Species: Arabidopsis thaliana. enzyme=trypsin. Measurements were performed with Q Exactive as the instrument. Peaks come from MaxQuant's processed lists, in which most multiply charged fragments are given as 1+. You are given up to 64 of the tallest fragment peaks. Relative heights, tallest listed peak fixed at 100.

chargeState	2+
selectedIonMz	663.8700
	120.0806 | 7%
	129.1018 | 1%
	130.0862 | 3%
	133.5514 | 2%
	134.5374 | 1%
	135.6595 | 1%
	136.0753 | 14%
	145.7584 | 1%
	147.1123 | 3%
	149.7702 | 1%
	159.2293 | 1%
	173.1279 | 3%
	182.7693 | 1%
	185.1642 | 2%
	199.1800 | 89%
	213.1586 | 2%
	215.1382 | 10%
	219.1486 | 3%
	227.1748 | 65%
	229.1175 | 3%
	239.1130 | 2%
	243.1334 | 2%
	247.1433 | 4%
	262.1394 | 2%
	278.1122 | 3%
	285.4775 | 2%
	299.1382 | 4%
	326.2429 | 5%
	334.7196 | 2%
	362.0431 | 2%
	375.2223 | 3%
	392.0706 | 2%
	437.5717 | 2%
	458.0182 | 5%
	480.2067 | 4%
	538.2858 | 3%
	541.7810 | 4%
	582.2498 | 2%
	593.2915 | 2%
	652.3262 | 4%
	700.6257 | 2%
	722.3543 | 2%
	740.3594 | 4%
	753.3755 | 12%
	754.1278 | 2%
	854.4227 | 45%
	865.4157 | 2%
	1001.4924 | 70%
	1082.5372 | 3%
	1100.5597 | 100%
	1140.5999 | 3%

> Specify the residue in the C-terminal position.
K, lysine.

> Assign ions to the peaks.
147.11 -> y1, 262.14 -> y2, 375.22 -> y3, 538.29 -> y4, 652.33 -> y5, 753.38 -> y6, 854.42 -> y7, 1001.49 -> y8, 1100.56 -> y9, 227.17 -> b2, 326.24 -> b3, 129.10 -> y1-H2O, 130.09 -> y1-NH3, 541.78 -> y9-H2O^2, 199.18 -> a2, 185.16 -> internal IV-CO, 213.16 -> internal IV, 219.15 -> internal VF-CO, 229.12 -> internal LD, 247.14 -> internal VF, 278.11 -> internal NY, 480.21 -> internal TTNY, 120.08 -> Imm-F, 136.08 -> Imm-Y

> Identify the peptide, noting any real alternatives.
IIVFTTNYLDK
Posterior probability: 99%

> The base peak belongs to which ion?
m/z 1100.5597 is due to y9, that is, the last 9 residues (VFTTNYLDK), charge 1+.

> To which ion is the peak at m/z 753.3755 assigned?
The peak at m/z 753.3755 belongs to y6, i.e. the last 6 residues (TNYLDK), charge 1+.

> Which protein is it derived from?
AAA-ATPase At3g28540 (At3g28540, Q9LH82), residues 364 to 374; the same sequence is also encoded elsewhere (other genes: 4).

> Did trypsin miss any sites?
No.